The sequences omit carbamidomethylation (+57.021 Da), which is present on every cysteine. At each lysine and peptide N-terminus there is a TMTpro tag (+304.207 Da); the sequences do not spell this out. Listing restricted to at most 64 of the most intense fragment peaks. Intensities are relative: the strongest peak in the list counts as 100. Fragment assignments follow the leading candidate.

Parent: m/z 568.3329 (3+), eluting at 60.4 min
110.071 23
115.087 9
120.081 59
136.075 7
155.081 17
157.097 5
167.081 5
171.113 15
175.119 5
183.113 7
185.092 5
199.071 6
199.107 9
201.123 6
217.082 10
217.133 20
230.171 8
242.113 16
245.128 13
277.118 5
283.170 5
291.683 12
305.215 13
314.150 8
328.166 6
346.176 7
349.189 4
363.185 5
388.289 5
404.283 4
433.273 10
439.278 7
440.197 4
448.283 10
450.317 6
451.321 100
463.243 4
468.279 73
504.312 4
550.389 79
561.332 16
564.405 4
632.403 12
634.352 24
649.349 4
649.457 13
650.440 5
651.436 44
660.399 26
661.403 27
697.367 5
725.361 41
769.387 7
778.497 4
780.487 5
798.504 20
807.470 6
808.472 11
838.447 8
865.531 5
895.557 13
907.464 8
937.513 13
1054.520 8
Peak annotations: 136.075 (imm(Y)), 305.215 (cleaved tag), 433.273 (y5++), 451.321 (y1), 468.279 (b1), 550.389 (y2), 649.457 (y3), 697.367 (a3), 725.361 (b3), 778.497 (y4), 838.447 (b4), 865.531 (y5), 907.464 (b5-H2O), 1054.520 (b6)
Best candidate: YPCLSEVVK
Estimated confidence: good, 90%
Alternative assignments: none in contention
Formula: C65[13C]14H129N13[15N]4O21S
Calculated monoisotopic mass: 1701.9621 Da
Explained intensity: 39%
Backbone bonds with an ion: 7 of 8
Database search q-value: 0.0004
Protein match: 5'-3' exoribonuclease 1 (XRN1, Q8IZH2)
Protein positions: 14-22
Taxon: Homo sapiens
Precursor neutral mass: 1701.977 Da
Residues whose order the peaks leave open: P2-C3

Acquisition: Sample species: Homo sapiens. Experimental condition: material: cells. Proteins were cut into peptides with trypsin. Dissociation method: HCD.